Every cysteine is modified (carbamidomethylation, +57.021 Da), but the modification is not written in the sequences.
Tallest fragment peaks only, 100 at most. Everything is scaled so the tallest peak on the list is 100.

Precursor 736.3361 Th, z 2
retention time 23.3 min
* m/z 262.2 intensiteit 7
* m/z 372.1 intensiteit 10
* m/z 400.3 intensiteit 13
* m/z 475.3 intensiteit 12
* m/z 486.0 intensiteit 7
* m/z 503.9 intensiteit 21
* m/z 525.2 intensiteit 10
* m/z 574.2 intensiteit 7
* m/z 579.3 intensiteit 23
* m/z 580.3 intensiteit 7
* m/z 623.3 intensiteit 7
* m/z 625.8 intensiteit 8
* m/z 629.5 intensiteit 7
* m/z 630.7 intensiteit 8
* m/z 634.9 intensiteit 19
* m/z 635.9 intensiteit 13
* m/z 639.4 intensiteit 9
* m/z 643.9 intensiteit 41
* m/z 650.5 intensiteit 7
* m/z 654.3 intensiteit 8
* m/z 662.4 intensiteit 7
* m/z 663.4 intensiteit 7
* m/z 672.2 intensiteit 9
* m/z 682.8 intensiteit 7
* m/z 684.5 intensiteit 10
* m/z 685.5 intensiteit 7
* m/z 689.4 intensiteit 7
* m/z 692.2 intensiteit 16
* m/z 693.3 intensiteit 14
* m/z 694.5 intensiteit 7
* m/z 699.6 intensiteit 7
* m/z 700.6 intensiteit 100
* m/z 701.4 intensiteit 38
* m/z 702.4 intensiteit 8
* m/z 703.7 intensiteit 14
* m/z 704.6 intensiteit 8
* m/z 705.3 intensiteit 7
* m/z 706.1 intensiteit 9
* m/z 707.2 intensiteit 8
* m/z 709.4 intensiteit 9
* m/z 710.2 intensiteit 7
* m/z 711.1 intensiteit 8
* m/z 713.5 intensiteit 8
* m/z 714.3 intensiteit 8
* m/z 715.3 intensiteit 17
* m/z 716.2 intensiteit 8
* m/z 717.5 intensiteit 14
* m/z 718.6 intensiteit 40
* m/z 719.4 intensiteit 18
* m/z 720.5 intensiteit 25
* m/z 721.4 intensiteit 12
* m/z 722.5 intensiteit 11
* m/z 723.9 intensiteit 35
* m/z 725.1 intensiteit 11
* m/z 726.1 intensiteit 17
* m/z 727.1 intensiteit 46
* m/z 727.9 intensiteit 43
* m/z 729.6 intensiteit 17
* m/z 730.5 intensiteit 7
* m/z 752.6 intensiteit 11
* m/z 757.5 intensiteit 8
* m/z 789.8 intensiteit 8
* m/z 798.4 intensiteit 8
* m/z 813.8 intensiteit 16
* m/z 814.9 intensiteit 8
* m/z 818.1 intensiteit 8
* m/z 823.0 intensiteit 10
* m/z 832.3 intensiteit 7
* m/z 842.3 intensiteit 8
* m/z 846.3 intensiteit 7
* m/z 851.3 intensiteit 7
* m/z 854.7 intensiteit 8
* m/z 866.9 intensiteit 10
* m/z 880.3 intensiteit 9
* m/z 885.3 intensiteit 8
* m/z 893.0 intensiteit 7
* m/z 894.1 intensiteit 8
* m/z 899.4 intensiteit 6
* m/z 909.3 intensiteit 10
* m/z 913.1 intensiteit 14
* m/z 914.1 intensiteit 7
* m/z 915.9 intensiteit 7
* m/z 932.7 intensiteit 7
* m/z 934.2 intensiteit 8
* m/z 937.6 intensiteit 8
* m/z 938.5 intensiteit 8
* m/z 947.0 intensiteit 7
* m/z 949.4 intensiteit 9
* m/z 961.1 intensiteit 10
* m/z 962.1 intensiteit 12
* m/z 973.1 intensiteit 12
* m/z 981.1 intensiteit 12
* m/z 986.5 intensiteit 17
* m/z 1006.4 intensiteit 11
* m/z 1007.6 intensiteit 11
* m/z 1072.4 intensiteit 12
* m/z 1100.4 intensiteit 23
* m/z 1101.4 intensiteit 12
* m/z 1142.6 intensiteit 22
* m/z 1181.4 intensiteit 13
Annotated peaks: 525.2 [y4], 639.4 [y5 +N], 752.6 [y6 +L], 899.4 [y7 +M(+15.99)], 986.5 [y8 +S], 1100.4 [y9 +N], 643.9 [y10^2 +W], 372.1 [b3 +NAW], 720.5 [b6 +NSM(+15.99)], 727.1 [precursor-H2O^2], 721.4 [b6+i], 1101.4 [y9+i]
Match: NAWNSM(+15.99)LNNYTK (99%)
PTMs: oxidation on M6
Elemental formula: C63H94N18O21S
Calculated monoisotopic mass: 1470.6562 Da
Bonds covered: 7 of 11
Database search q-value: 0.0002
Precursor neutral mass: 1470.658 Da
Residues the ladder does not order: N1-A2, N9-K12

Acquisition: Sample organism: Equus caballus. The protein sample was treated with trypsin for digestion. Spectrometer: Orbitrap Fusion. Fragment masses are of low resolution, good to about 0.5 m/z.